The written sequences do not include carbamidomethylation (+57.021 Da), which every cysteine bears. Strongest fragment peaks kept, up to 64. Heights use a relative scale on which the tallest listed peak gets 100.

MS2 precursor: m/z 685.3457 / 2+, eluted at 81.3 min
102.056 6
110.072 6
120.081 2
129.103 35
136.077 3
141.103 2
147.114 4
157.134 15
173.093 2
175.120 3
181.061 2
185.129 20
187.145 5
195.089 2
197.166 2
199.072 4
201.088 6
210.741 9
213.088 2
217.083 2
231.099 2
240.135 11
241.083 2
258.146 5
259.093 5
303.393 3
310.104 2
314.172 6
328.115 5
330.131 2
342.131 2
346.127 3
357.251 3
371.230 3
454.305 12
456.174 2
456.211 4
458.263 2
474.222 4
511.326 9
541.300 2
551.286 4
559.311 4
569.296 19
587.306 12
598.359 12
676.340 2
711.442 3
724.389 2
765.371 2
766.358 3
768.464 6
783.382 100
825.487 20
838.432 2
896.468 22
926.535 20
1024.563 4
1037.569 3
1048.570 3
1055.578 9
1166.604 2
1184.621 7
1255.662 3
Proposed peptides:
  ESEKLPSYNFR (prob. 0.99)
Elemental formula: C61H92N16O20 | Monoisotopic mass: 1368.6674 Da | Intensity explained: 46% | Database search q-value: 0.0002 | Source protein: LYR motif-containing protein 4 homolog (bcn92, O46098) | Species: Drosophila melanogaster | Order not fixed by the main ion series: E1-S2, P6-F10
Peak annotations:
y(6): 783.382
y(7): 896.468
b(5)-H2O: 569.296
b(5): 587.306
internal EK-H2O: 240.135
a(1): 102.056
internal EK: 258.146
b(3)-H2O: 328.115
b(4): 474.222
b(2)-H2O: 199.072
y(8): 1024.563
b(4)-H2O: 456.211
a(5): 559.311
y(1): 175.120
y(6)-NH3: 766.358
internal EKL: 371.230
b(3): 346.127
immonium Y: 136.077
immonium F: 120.081
b(2): 217.083
internal SEKL: 458.263
y(6)-H2O: 765.371
precursor-H2O++: 676.340
Likely co-fragmented peptide: LAEETGGLSGPPLK, 2+, precursor 684.88. Ions: y(1) 147.114, b(2) 185.129, b(3) 314.172, y(3) 357.251, y(4) 454.305, y(5) 511.326, y(6) 598.359, y(7) 711.442, y(8) 768.464, y(9) 825.487, y(10) 926.535, y(11) 1055.578, y(12) 1184.621, y(13) 1255.662

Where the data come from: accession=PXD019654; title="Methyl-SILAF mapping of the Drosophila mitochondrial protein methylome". The sample comes from Drosophila melanogaster. Cleaved with trypsin. Frag. method: HCD.